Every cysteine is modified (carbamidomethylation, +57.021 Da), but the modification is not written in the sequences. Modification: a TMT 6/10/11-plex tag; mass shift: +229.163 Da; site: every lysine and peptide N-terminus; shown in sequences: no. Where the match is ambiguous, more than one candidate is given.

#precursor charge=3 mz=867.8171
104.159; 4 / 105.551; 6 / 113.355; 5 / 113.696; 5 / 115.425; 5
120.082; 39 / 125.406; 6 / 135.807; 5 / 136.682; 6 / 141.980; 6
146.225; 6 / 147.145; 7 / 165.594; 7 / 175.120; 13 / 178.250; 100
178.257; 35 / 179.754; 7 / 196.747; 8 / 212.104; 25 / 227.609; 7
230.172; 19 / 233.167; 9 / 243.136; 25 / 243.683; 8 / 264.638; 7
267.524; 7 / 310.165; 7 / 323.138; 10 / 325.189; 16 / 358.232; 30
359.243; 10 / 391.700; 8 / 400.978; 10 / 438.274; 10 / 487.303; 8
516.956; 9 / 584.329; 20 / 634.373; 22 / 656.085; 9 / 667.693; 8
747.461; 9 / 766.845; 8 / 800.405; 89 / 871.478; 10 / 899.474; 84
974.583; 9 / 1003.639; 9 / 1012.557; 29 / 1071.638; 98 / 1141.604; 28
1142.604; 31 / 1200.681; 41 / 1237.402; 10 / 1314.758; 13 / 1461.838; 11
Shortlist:
1. QPESEVLEFIEPNLLFQALR | 99%
Molecular formula: C117[13C]4H190N27[15N]O35 | Calculated monoisotopic mass: 2600.4053 Da | Precursor error: +9.3 ppm | Bond coverage: 14 of 19 | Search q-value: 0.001 | From protein: Uncharacterized protein (Dhaf_0377, B8G1S1) | Residues: 72-91 | Species: Desulfitobacterium hafniense | Measured neutral mass: 2600.429 Da
Fragment ions:
y9: 1071.638
b5: 800.405
b6: 899.474
y10: 1200.681
imm F: 120.082
b8 13C: 1142.604
b1: 358.232
b7: 1012.557
b8: 1141.604
internal LE: 243.136
internal PN: 212.104
y5: 634.373
b3: 584.329
intact tag: 230.172
internal PNL: 325.189
y1: 175.120
y3: 359.243
internal PNLL: 438.274
a6: 871.478
y8: 974.583
y6: 747.461
y4: 487.303

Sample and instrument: The sample was obtained from Desulfitobacterium hafniense DCB-2. Sample conditions: strain: DCB-2; material: cells; extract: OFF-Gel peptide fraction; fraction: 01. The protease used was trypsin. These are HCD spectra acquired on Orbitrap Fusion Lumos.